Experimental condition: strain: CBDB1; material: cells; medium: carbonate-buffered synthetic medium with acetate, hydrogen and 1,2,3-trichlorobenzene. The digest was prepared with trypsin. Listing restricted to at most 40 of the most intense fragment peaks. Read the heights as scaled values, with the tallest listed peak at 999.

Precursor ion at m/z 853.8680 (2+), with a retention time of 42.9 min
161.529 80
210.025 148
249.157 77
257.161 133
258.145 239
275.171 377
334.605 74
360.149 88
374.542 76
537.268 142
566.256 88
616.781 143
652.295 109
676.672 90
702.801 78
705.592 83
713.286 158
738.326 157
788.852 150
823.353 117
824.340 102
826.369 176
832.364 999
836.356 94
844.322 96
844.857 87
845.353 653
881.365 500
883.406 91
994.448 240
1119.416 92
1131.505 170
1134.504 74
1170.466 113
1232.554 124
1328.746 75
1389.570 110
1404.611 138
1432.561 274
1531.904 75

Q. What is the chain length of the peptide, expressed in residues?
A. Its length is 16 residues.

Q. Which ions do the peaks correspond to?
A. 845.353 -> precursor-NH3^2, 881.365 -> y8, 275.171 -> y2, 1432.561 -> b14, 994.448 -> y9, 258.145 -> y2-NH3, 826.369 -> b8, 1131.505 -> y10, 713.286 -> b7, 738.326 -> y14^2, 788.852 -> y15^2, 616.781 -> y11^2, 537.268 -> y4, 1404.611 -> y13, 257.161 -> y2-H2O, 1232.554 -> y11, 1170.466 -> b12, 652.295 -> y5, 824.340 -> y7, 360.149 -> b4, 566.256 -> y10^2, 844.857 -> precursor-H2O^2, 702.801 -> y13^2

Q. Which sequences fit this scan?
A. (carb)-STAGDTHLGGDDFDQK, 0.85; something else, 0.15

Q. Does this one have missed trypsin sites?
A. No missed sites.

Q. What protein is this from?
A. Chaperone protein DnaK (dnaK, Q3ZYV1), residues 220 to 235.

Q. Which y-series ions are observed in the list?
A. y2, y4, y5, y7, y8, y9, y10, y11, y13, y14 and y15.